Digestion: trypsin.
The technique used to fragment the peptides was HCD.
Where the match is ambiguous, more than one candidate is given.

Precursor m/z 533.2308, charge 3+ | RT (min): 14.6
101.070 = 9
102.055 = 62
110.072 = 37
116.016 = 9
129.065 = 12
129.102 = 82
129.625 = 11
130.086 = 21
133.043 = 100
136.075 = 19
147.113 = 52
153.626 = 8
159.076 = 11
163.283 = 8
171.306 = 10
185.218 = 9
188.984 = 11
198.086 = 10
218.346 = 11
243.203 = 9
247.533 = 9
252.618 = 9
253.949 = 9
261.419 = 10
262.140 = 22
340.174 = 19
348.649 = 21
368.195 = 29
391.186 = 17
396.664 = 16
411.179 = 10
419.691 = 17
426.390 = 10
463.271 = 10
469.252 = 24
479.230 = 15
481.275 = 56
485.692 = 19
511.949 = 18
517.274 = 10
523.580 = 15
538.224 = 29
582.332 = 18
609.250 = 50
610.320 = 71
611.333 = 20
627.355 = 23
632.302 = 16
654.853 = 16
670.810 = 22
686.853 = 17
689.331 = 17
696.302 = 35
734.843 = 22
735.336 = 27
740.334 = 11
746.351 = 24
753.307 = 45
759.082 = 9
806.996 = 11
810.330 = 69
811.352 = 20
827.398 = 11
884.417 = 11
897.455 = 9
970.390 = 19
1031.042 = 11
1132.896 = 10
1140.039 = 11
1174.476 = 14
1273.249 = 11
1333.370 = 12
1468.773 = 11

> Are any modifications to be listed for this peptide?
Yes. Modification entry: carbamidomethylation on C7 and oxidation on M12.

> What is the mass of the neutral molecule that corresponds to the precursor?
1596.671 Da, i.e. (m/z − 1.00728) × 3.

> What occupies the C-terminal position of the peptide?
K, lysine.

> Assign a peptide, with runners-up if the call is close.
{"EGAKLEC(cam)GGSAM(ox)EDK": 0.99}

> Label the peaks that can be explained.
147.113 (y_1) | 262.140 (y_2) | 391.186 (y_3) | 538.224 (y_4) | 609.250 (y_5) | 348.649 (y_6^2) | 753.307 (y_7) | 810.330 (y_8) | 485.692 (y_9^2) | 129.102 (y_1-H2O) | 130.086 (y_1-NH3) | 396.664 (y_8-H2O^2) | 368.195 (b_4-H2O) | 481.275 (b_5-H2O) | 610.320 (b_6-H2O) | 102.055 (a_1) | 159.076 (a_2) | 133.043 (imm C(cam))